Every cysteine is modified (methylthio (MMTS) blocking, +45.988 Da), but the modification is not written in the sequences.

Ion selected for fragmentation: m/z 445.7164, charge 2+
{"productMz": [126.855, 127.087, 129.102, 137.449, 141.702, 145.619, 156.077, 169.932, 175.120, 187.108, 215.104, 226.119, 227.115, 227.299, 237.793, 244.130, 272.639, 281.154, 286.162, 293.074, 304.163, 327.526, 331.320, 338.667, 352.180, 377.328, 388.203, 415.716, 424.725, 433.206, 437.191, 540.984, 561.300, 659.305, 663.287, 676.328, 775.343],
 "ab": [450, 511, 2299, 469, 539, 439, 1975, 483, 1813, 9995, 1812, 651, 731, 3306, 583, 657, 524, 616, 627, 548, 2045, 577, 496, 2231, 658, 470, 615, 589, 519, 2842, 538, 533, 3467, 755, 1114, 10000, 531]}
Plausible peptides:
* DVDKEER (0.99)
Mods: none | Chemical formula: C35H59N11O16 | Error: +4.6 ppm | Precursor neutral mass: 889.418 Da | Residues whose order the peaks leave open: none
Assigned peaks:
175.120 → y1
187.108 → a2
215.104 → b2
244.130 → int. DK
272.639 → y4-NH3 2+
281.154 → y4 2+
304.163 → y2
338.667 → y5 2+
388.203 → y6 2+
433.206 → y3
561.300 → y4
659.305 → y5-NH3
676.328 → y5

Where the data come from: The sample derives from Arabidopsis thaliana. Experimental condition: strain: Col-0; material: seedlings, 7-day-old; extract: streptavidin pull-down of biotinylated proteins, on-bead trypsin digest. Proteins were subjected to digestion with trypsin. Data were collected with HCD fragmentation on Orbitrap Exploris 480.